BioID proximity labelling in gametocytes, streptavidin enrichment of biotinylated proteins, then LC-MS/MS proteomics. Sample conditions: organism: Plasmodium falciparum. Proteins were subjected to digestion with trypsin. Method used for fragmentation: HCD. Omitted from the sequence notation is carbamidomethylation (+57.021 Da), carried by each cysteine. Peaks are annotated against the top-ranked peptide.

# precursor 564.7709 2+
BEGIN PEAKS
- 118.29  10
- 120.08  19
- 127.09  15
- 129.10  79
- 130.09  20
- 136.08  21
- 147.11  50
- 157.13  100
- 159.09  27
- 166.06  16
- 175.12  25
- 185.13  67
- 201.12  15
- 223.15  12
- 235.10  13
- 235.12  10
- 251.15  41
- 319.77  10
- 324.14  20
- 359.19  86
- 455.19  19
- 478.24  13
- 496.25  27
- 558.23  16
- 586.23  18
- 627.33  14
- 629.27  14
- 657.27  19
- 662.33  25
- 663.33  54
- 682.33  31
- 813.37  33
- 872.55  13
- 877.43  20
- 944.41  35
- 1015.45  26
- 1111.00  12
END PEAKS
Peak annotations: 147.11: y(1); 359.19: y(3); 496.25: y(4); 682.33: y(5); 813.37: y(6); 944.41: y(7); 1015.45: y(8); 185.13: b(2); 129.10: y(1)-H2O; 130.09: y(1)-NH3; 478.24: y(4)-H2O; 157.13: a(2); 324.14: WH internal; 455.19: MWH internal; 159.09: immonium W
Peptide matches:
- LAMMWHPDK (99%)
Precursor error: +1.5 ppm; Backbone bonds with an ion: 7 of 8; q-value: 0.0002; Measured neutral mass: 1127.527 Da; Order taken from the database: P7-D8